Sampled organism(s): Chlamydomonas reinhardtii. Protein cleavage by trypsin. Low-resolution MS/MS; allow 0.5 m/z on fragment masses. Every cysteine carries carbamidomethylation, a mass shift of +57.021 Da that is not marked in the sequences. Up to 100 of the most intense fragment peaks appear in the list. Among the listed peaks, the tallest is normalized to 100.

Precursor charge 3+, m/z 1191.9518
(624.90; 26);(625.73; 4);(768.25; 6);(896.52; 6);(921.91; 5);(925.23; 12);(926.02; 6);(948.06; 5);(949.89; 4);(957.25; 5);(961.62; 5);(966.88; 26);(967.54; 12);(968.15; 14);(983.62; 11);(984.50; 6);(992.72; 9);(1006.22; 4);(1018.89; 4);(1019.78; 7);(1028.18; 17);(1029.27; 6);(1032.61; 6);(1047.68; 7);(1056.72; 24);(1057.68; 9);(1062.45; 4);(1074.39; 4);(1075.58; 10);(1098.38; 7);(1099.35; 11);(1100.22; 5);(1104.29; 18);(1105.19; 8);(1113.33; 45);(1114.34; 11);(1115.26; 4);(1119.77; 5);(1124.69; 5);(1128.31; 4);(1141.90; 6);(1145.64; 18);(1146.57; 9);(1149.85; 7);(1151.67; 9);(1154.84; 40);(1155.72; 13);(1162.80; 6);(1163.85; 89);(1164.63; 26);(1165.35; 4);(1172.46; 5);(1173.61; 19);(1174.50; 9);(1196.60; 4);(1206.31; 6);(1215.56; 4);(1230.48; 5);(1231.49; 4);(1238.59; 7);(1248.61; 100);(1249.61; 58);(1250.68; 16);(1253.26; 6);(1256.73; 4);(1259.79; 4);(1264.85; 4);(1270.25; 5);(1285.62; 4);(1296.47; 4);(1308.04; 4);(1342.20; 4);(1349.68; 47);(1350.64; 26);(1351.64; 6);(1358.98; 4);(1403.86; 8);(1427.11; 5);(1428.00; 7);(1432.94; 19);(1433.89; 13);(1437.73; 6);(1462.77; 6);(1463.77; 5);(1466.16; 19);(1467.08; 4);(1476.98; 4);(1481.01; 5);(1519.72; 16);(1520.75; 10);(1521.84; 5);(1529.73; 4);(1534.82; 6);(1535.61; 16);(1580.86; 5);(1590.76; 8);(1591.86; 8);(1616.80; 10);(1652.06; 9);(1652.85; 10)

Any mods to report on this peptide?
The answer is no.

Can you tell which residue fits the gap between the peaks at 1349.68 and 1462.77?
Between the peaks lies a gap of 113.09, matching leucine or isoleucine (L/I), for which the residue mass is 113.08.

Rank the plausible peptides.
1) LTPEQAHALALGPQSGQAAAAAGITPPASQGPAEAAPR: 0.99

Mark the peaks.
1248.61 (y13+), 1163.85 (b25++), 1249.61 (y13+ 13C), 1349.68 (y14+), 1113.33 (b24++), 1350.64 (y14+ 13C), 624.90 (y13++), 1056.72 (b23++), 1145.64 (b11+), 1104.29 (b24-H2O++), 1028.18 (b22++), 1519.72 (y16+), 983.62 (y10+ or b21-H2O++), 1520.75 (y16+ 13C), 1616.80 (b35++), 1652.06 (b36++), 992.72 (b21++), 1146.57 (b11+ 13C), 1151.67 (y12+), 1590.76 (y17+), 1403.86 (b30++), 1591.86 (y17+ 13C), 1032.61 (b10+), 1462.77 (y15+), 896.52 (y9+), 768.25 (y8+), 1580.86 (b34++), 961.62 (b9+), 1463.77 (y15+ 13C)

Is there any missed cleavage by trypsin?
No missed sites.

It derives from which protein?
Dihydrolipoamide acetyltransferase component of pyruvate dehydrogenase complex (DLA3m, D5LB11), residues 271 to 308 (shared; other genes: 2).

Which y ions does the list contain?
y8, y9, y12, y13, y14, y15, y16 and y17.

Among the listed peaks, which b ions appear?
b9, b10, b11, b21, b22, b23, b24, b25, b30, b34, b35 and b36.